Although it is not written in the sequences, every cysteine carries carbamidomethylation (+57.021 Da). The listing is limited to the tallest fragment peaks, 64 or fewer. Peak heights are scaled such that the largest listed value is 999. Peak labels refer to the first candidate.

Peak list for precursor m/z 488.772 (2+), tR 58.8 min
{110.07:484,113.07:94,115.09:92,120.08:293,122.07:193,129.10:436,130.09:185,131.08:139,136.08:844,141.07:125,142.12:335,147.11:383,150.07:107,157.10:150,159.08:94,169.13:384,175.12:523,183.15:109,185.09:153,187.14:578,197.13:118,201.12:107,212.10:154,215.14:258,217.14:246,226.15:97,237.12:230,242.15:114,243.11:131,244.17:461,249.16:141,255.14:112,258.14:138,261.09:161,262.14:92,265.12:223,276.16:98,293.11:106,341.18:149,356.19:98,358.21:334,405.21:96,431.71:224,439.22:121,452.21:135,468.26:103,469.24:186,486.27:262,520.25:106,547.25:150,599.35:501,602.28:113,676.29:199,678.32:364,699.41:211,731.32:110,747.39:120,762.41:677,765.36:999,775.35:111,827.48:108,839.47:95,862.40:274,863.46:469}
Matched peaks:
- y1, 147.11
- y2, 244.17
- y3, 358.21
- y4, 486.27
- y5, 599.35
- y6, 762.41
- y7, 863.46
- b2, 215.14
- y1-18, 129.10
- y1-17, 130.09
- y2-18, 226.15
- y3-17, 341.18
- y4-18, 468.26
- y4-17, 469.24
- b2-18, 197.13
- a2, 187.14
- internal LQN, 356.19
- internal YLQ, 405.21
- imm. Y, 136.08
Likeliest peptide: ITYLQNPK
How sure: 90%
PTMs: none | Chemical formula: C45H73N11O13 | Calculated mass: 975.5389 Da | Cleavages seen: 7 of 7 | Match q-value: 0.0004 | Protein: Alpha-(1,6)-fucosyltransferase (Fut8, Q9WTS2) | Position in protein: 195-202 | Order not fixed by the main ion series: none

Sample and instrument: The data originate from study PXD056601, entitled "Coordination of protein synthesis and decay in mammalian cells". The material is from Mus musculus. The protease here was trypsin. Instrument used: Orbitrap Exploris 480. Fragmentation used: HCD.